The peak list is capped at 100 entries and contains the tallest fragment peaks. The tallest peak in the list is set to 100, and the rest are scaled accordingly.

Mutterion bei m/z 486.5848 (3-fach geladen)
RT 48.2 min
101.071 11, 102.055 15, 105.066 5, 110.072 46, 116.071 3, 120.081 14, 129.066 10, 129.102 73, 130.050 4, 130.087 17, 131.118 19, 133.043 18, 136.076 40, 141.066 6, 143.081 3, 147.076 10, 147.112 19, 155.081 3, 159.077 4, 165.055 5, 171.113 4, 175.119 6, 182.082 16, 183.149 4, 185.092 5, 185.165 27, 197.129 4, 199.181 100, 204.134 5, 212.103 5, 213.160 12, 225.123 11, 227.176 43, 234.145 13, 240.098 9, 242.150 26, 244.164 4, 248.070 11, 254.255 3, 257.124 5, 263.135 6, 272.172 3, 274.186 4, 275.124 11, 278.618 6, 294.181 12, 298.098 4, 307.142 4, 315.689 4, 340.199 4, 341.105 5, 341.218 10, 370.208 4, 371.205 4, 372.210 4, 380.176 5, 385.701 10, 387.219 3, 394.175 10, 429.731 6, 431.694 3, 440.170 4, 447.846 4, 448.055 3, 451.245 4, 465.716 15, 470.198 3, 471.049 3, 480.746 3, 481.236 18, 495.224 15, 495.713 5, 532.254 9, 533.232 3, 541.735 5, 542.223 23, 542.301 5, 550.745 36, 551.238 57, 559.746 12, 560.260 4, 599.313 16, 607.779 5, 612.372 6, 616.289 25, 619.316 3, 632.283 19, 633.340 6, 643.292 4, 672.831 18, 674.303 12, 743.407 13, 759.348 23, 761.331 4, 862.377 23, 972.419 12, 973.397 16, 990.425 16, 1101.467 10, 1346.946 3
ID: ILIQQTEHTC[Carbamidomethyl]SK
Match confidence: secure, 99%
Modified residues: carbamidomethylation on C10
Formula: C61H104N18O21S
Theoretical neutral mass: 1456.7344 Da
Bonds covered: 11 of 11
Specificity: one end was not made by the enzyme
Explained peaks: 101.071 immonium Q; 102.055 immonium E; 110.072 immonium H; 129.102 y1-H2O; 130.087 y1-NH3; 133.043 immonium C(cam); 147.112 y1; 199.181 a2; 227.176 b2; 234.145 y2; 242.150 int(IQ); 248.070 int(C[Carbamidomethyl]S); 257.124 int(QQ); 370.208 int(IQQ); 394.175 y3; 431.694 y7²⁺; 495.224 y4; 495.713 y8²⁺; 550.745 y9-H2O²⁺; 551.238 y9-NH3²⁺; 559.746 y9²⁺; 607.779 y10-NH3²⁺; 616.289 y10²⁺; 632.283 y5; 672.831 y11²⁺; 761.331 y6; 862.377 y7; 972.419 y8-H2O; 973.397 y8-NH3; 990.425 y8; 1101.467 y9-NH3

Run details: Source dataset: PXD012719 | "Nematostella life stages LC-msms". Organism of origin: Nematostella vectensis. The proteins were cleaved with trypsin. MS instrument: Q Exactive | fragmentation: HCD.